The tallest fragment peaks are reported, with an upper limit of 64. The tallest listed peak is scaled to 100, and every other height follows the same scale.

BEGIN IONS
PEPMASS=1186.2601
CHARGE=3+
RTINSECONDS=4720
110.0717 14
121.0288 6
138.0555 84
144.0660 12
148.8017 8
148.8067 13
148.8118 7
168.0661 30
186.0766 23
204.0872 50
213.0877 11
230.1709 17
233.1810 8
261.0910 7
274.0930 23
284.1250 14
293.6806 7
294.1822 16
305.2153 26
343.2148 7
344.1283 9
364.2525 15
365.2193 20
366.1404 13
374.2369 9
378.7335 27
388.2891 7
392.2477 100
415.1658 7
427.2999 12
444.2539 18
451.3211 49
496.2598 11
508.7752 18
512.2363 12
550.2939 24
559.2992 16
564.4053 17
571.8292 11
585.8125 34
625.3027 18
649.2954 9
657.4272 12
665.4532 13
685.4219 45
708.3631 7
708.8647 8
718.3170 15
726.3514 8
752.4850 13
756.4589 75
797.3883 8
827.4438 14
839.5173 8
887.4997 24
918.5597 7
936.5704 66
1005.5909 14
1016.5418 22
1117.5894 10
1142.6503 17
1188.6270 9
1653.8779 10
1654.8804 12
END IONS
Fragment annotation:
451.3211	y1
564.4053	y2
665.4532	y3
752.4850	y4
839.5173	y5
936.5704	y6
392.2477	b1
685.4219	b4
756.4589	b5
887.4997	b6
1016.5418	b7
1117.5894	b8
1188.6270	b9
918.5597	y6-H2O
1005.5909	y7-H3PO4
1142.6503	y8-H3PO4
571.8292	y8-H3PO4^2
1653.8779	y13-H3PO4
827.4438	y13-H3PO4^2
364.2525	a1
657.4272	a4
213.0877	internal PD
261.0910	internal ME
284.1250	internal PDA
294.1822	internal PPV
365.2193	internal PPVA
496.2598	internal PPVAM
512.2363	internal PDALD
625.3027	internal PPVAME
649.2954	internal PDALDH
110.0717	imm(H)
305.2153	cleaved tag
1654.8804	y13-H3PO4 iso1
Candidates, best first:
- [TMTpro]-SPPVAMETASTGMAAVPDALDHS[Phospho]PSSTLK[TMTpro], probability 99%
Molecular formula: C137[13C]14H249N34[15N]4O53PS2
Calculated mass: 3555.7487 Da
Mass error: +2.7 ppm
Explained intensity: 57%
Backbone bonds with an ion: 13 of 28
Protein: Reticulon-1 (Rtn1, Q8K0T0)
Taxon: Mus musculus
Neutral mass: 3555.758 Da

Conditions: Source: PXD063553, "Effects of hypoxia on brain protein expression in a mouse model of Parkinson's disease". The sample was obtained from Mus musculus. Digestion enzyme: trypsin. The technique used to fragment the peptides was HCD.